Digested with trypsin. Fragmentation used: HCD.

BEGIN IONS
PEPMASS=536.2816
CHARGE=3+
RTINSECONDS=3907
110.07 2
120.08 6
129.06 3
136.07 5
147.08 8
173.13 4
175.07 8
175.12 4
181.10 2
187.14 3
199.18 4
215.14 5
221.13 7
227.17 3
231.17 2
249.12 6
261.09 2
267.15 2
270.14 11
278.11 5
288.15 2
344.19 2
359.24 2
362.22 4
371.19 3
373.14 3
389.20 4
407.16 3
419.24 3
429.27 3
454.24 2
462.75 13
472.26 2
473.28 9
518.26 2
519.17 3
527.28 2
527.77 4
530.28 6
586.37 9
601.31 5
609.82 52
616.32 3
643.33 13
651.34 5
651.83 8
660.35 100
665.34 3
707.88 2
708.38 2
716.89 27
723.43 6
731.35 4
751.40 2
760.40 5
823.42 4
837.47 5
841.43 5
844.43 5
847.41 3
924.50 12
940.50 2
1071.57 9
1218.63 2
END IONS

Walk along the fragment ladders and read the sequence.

A precursor at m/z 536.2816 with charge 3+ means a neutral mass of 1605.823 Da.

y ladder, starting at 19.018 for water plus a proton, read from the C-terminus:
y1 175.12: +156.10 = R
y3 359.24: +184.12 = possibly A + L/I
y4 473.28: +114.04 = N
y5 586.37: +113.09 = L/I
y6 723.43: +137.06 = H
y7 837.47: +114.04 = N
y8 924.50: +87.03 = S
y9 1071.57: +147.07 = F
y10 1218.63: +147.06 = F
From the last y ion up to MH+: 388.20 = an open gap

Beginning at a proton (1.007), read the b ions from the N-terminus:
b2 175.07: +174.06 = tentatively S + S
b3 288.15: +113.08 = L/I
b4 389.20: +101.05 = T

Putting the steps together: <174.06>LTFFSNHLN<184.12>R. This is not a full sequence. Mass does not tell L from I, so L stands for either.

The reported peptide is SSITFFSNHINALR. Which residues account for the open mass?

- SS: calculated 174.064, observed 174.06
- AL: calculated 184.121, observed 184.12
The peptide's calculated mass is 1605.826 Da.

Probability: 99%
Fragment ions: [(110.07, "Imm-H"), (120.08, "Imm-F"), (147.08, "a2+"), (175.07, "b2+"), (175.12, "y1+"), (187.14, "internal-IT-CO"), (215.14, "internal-IT"), (221.13, "internal-TF-CO"), (249.12, "internal-TF"), (270.14, "b3-H2O+"), (288.15, "b3+"), (359.24, "y3+"), (362.22, "y6++"), (371.19, "b4-H2O+"), (389.20, "b4+"), (419.24, "y7++"), (454.24, "y8-NH3++"), (462.75, "y8++"), (473.28, "y4+"), (518.26, "b5-H2O+"), (527.28, "y9-H2O++"), (527.77, "y9-NH3++"), (530.28, "parent-H2O+++"), (586.37, "y5+"), (601.31, "y10-NH3++"), (609.82, "y10++"), (651.34, "y11-H2O++"), (651.83, "y11-NH3++"), (660.35, "y11++"), (707.88, "y12-H2O++"), (708.38, "y12-NH3++"), (716.89, "y12++"), (723.43, "y6+"), (751.40, "y13-H2O++"), (760.40, "y13++"), (837.47, "y7+"), (924.50, "y8+"), (1071.57, "y9+"), (1218.63, "y10+")]